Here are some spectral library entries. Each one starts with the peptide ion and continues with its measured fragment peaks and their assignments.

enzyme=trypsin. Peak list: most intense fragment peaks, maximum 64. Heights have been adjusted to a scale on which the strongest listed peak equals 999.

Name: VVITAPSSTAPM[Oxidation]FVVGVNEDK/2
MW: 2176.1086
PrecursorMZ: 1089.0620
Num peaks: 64
129.10 553 y1-H2O
159.09 142
171.14 291
174.16 518
185.13 106
197.13 110
199.15 495 b2
215.14 102
230.11 105
233.16 103
254.14 168
261.16 155
268.17 176
272.15 143
288.13 106
296.20 127
312.23 134 b3
316.13 522
353.22 436
355.19 92
367.23 207
371.23 200
385.24 121 int(VITA)
395.27 315 b4-H2O
413.27 178
426.20 123
429.21 379
444.21 105 int(PSSTA)
464.25 114
466.30 270 b5-H2O
484.31 129 b5
491.23 104 int(PM[Oxidation]FV)
505.23 222 y4
542.30 108
556.31 153
579.27 250
661.32 541 y6
670.36 93
678.34 263
760.38 401 y7
806.40 498
847.41 306 y16²⁺
859.45 157 y8
917.43 162
934.46 868
967.46 98
1006.51 139 y9
1017.51 269
1033.50 136
1047.54 546
1081.49 193
1160.63 559
1186.61 541 y11-CH4SO
1194.58 189
1250.61 999 y11
1257.65 132 y12-CH4SO
1289.67 97
1321.65 196 y12
1440.72 130
1458.73 361
1475.75 700
1629.81 423 y16-CH4SO
1693.80 610 y16
2104.03 103
Estimated probability: 0.99